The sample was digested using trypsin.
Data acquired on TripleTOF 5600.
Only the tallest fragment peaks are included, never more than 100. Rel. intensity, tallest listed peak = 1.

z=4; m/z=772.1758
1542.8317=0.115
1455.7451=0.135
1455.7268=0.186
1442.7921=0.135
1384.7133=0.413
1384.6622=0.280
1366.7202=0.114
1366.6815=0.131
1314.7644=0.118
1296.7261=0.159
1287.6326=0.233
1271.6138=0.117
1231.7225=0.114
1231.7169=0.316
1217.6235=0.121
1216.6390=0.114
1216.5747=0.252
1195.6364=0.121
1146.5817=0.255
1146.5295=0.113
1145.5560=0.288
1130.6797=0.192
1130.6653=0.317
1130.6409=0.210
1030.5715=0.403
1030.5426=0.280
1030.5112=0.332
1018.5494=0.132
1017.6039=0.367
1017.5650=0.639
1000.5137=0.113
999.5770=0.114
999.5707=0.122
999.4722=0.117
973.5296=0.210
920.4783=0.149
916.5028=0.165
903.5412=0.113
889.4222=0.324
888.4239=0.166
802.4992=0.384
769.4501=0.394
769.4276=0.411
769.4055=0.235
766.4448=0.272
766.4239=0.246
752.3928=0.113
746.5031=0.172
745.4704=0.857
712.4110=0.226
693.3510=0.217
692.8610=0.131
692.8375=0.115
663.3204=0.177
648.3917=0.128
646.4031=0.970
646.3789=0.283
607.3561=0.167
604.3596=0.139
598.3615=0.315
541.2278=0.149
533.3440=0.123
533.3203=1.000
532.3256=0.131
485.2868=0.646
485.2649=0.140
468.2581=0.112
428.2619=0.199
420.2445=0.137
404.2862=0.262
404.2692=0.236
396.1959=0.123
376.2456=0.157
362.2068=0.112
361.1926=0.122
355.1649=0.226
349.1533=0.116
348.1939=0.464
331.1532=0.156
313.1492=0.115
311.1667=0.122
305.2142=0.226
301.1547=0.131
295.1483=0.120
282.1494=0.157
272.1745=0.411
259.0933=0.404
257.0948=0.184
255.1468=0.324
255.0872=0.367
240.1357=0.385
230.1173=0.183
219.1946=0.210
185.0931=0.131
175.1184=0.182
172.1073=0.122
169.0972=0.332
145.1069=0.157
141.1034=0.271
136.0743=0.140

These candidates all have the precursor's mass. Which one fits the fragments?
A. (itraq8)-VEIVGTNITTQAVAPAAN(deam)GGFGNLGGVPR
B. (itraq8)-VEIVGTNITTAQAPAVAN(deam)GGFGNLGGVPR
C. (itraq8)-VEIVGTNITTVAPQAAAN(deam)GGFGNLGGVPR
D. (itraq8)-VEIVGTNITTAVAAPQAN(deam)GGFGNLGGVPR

A
Ion matches (b and y): 24 for A, 20 for B, 21 for C and 20 for D.

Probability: 95%
Peak assignments: int. AP-CO at 141.1034, int. AP at 169.0972, y1 at 175.1184, int. APA at 240.1357, y2-NH3 at 255.1468, y2 at 272.1745, tag ion at 305.2142, y7-NH3++ at 348.1939, b1 at 404.2862, y4 at 428.2619, y5-NH3 at 468.2581, y5 at 485.2868, b2 at 533.3203, y6 at 598.3615, b3 at 646.4031, y15++ at 692.8610, y7 at 712.4110, b4 at 745.4704, y8-NH3 at 752.3928, y17-NH3++ at 769.4055, y8 at 769.4276, b5 at 802.4992, b6 at 903.5412, y9 at 916.5028, y10 at 973.5296, b7-H2O at 999.5770, b7 at 1017.6039, y11 at 1030.5426, b8 at 1130.6653, y12 at 1145.5560, b9 at 1231.7225, y14 at 1287.6326, b10-H2O at 1314.7644, y15 at 1384.7133, b11-H2O at 1442.7921, y16 at 1455.7268